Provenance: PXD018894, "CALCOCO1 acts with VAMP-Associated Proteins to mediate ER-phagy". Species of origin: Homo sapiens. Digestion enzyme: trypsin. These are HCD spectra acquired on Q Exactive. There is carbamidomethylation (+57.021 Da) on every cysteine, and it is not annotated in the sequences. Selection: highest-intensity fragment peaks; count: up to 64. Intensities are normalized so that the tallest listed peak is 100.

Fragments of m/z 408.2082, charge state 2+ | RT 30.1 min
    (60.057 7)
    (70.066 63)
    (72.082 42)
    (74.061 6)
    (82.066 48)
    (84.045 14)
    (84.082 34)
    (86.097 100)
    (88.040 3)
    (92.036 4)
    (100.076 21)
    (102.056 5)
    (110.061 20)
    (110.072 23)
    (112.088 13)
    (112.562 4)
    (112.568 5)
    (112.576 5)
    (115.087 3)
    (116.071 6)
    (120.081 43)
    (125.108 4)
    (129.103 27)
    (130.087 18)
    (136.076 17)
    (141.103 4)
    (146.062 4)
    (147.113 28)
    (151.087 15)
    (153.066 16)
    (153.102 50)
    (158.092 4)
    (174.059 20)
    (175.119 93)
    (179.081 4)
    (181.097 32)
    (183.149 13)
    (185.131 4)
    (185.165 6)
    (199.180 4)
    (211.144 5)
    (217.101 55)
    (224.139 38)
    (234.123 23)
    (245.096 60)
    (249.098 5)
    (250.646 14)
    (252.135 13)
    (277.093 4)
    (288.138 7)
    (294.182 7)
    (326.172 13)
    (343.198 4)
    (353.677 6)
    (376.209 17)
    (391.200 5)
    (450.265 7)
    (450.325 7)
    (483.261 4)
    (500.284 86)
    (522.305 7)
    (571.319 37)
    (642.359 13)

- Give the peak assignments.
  {"70.066": "immonium P", "86.097": "immonium L/I", "88.040": "immonium D", "112.088": "immonium R-NH3", "146.062": "a1", "158.092": "y1-NH3", "174.059": "b1", "175.119": "y1", "183.149": "internal IP-CO", "211.144": "internal IP", "217.101": "a2", "245.096": "b2", "250.646": "y4^2", "288.138": "a3", "326.172": "internal DIP", "483.261": "y4-NH3", "500.284": "y4", "571.319": "y5", "642.359": "y6"}

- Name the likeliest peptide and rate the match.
  [Acetyl]-MAADIPR (confidence 98%)

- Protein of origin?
  Zinc finger and SCAN domain-containing protein 2 (ZSCAN2, Q7Z7L9), residues 2 to 8.